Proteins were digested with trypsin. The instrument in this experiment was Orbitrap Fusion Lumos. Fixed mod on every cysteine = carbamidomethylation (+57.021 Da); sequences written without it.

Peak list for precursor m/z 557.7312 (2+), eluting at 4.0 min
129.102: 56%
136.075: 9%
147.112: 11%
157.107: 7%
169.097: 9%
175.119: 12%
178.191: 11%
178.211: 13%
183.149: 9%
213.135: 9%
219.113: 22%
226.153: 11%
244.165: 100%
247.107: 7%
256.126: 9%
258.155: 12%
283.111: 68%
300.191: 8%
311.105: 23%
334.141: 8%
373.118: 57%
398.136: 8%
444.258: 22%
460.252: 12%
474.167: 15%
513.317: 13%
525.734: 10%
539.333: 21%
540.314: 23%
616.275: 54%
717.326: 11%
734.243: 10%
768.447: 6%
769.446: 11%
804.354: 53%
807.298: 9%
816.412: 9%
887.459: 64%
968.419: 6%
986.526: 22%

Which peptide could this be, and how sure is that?
M[Oxidation]YSTPCDPK
Certainty: secure
Close rivals: nothing close

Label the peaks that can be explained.
129.102 = y1-H2O; 136.075 = imm Y; 147.112 = y1; 226.153 = y2-H2O; 244.165 = y2; 247.107 = b2-CH4SO; 283.111 = a2; 311.105 = b2; 334.141 = b3-CH4SO; 373.118 = internal PCD; 398.136 = b3; 474.167 = internal TPCD; 525.734 = parent-CH4SO++; 616.275 = y5; 717.326 = y6; 804.354 = y7; 807.298 = b7-CH4SO

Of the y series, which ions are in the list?
y1, y2, y5, y6 and y7.

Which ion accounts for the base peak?
What appears at m/z 244.165 is y2, namely the last 2 residues (PK), charge 1+.

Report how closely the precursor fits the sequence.
The calculated m/z comes out at 557.7308, for an error of +0.7 ppm.

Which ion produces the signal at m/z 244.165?
The ion y2 accounts for m/z 244.165: the last 2 residues (PK), charge 1+.